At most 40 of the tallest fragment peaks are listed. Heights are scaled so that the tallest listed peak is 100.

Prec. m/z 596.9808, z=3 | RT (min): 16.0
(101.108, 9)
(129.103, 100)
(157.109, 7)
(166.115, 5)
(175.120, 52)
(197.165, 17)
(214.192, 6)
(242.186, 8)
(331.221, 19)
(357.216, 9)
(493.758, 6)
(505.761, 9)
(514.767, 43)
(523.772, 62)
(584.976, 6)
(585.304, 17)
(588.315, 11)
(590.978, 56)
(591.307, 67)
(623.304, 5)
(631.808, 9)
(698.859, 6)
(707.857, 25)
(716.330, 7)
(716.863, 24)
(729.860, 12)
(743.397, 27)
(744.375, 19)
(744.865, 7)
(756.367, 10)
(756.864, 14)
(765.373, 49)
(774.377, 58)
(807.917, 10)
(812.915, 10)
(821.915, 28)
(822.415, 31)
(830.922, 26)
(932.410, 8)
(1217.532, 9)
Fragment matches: y1 +R 175.120 | y2 +R 331.221 | y2 2+ 166.115 | y8 2+ 523.772 | y10 2+ +TD 631.808 | y12 2+ +GI 716.863 | y13 2+ +D 774.377 | y14 2+ +I 830.922 | b2 +KI 242.186 | b3 +D 357.216 | b7 743.397 | b13 2+ 729.860 | b14 2+ +R 807.917 | y1-H2O 157.109 | y8-H2O 2+ 514.767 | y10-NH3 2+ 623.304 | y12-H2O 2+ 707.857 | y13-H2O 2+ 765.373 | y14-H2O 2+ 821.915 | y14-NH3 2+ 822.415 | a1 101.108 | a2 214.192 | parent-H2O 3+ 590.978 | parent-NH3 3+ 591.307
Suggested sequence: KIDGITDLRDESDRR - almost certain
PTMs: none | Molecular formula: C72H125N25O28 | Bonds covered: 7 of 14 | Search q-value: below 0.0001 | Measured neutral mass: 1787.921 Da | Order not shown by the fragments: G4-I5, T6-D7, L8-D13

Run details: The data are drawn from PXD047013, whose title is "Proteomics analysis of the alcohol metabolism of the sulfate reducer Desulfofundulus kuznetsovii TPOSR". Species: Desulfofundulus sp. TPOSR. Recorded for this sample: strain: TPOSR (DSM 110707); genome: GCF_011393055.1; material: cells; treatment: lactate (20 mM) as electron donor; time: mid-exponential phase. Enzyme used for proteolysis: trypsin. Spectra were acquired by HCD fragmentation; the instrument was Orbitrap Exploris 480.